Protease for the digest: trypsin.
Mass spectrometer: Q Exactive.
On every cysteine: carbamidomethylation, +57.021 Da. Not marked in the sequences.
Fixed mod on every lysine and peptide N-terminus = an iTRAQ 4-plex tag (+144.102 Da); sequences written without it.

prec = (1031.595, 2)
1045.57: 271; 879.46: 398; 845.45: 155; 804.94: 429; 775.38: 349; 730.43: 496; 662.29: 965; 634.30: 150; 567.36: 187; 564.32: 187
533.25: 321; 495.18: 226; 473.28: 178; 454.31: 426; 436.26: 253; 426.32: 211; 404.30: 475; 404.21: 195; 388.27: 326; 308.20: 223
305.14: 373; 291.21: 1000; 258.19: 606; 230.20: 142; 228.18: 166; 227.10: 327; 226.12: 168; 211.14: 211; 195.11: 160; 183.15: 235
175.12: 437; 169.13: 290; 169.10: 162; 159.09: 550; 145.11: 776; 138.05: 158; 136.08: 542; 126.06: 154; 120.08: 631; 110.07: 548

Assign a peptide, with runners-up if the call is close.
LPVPPLQQSLDYYLK
Confidence: 99%

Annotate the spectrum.
immonium Y (136.08) | tag ion (145.11) | a1 (230.20) | b1 (258.19) | y1 (291.21) | int. PPL (308.20) | y2 (404.30) | a3 (426.32) | int. PPLQ (436.26) | b3 (454.31) | int. PPLQQ (564.32) | y3 (567.36) | y4 (730.43) | y12(2+) (804.94) | y5 (845.45) | y7 (1045.57)

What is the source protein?
Carnitine O-acetyltransferase (Crat, P47934), residues 38 to 52.

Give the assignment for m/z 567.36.
m/z 567.36 is labelled y3, which refers to the last 3 residues (YLK), charge 1+.

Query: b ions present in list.
b1 and b3.

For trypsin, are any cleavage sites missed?
The peptide contains none.